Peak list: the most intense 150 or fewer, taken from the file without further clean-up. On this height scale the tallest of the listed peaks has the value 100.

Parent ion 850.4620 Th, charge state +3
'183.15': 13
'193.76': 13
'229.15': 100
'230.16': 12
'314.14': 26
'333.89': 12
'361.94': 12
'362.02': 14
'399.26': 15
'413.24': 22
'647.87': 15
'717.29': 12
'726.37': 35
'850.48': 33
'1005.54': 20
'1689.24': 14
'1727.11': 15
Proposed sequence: ILATLQGLEAVNAVLESTPDTPSPL
Estimated probability: 60%
Lower-ranked matches: none of these (40%)
Measured neutral mass: 2548.364 Da
Fragment matches:
y2+: 229.15
y2+ isotope: 230.16
int. TPD: 314.14
b4+: 399.26
y4+: 413.24
y7+: 726.37

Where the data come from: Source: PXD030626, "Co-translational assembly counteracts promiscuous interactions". Origin (species): Saccharomyces cerevisiae. Conditions of this sample: material: affinity pull-down eluate. The digestion used trypsin. Mass spectrometer used: Orbitrap Fusion Lumos. Note that fragments of known charge are reported as if singly charged.